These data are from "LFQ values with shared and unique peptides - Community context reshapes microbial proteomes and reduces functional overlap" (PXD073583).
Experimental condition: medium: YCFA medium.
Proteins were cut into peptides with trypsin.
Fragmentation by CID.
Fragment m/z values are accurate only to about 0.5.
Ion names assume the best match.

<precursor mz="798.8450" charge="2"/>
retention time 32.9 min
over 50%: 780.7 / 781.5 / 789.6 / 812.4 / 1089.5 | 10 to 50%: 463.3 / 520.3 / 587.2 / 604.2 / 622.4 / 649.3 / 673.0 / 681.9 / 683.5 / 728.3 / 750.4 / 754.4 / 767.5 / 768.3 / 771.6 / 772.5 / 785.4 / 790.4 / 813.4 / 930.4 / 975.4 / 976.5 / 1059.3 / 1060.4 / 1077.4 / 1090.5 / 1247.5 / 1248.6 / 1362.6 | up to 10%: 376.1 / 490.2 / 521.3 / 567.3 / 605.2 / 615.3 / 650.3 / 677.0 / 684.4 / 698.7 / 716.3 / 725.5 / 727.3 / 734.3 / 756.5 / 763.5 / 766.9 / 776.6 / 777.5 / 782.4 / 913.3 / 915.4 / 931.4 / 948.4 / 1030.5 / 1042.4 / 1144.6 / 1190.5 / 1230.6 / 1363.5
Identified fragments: 812.4 is y7, 789.6 is prec-H2O++, 1089.5 is y9, 649.3 is y6, 975.4 is y8, 520.3 is y5, 673.0 is y12-H2O++, 1247.5 is y11, 681.9 is y12++, 785.4 is b7, 768.3 is b7-NH3, 813.4 is y7 M+1, 1362.6 is y12, 976.5 is y8 M+1, 1077.4 is b9, 1248.6 is y11 M+1, 930.4 is b8-H2O, 622.4 is b6, 1090.5 is y9 M+1, 463.3 is y4, 604.2 is b6-H2O, 1060.4 is b9-NH3, 1190.5 is y10, 725.5 is y13++, 490.2 is b5-H2O, 948.4 is b8, 650.3 is y6 M+1, 521.3 is y5 M+1, 1363.5 is y12 M+1, 716.3 is y13-H2O++, 615.3 is y11-H2O++, 1230.6 is y11-NH3
Assignment: FSDGTNYYEGSTQK [0.99]
Molecular formula: C69H97N17O27 | Precursor mass error: +0.9 ppm | Share of listed intensity explained: 59% | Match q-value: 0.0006 | Observed mass: 1595.675 Da | Order not shown by the fragments: S11-K14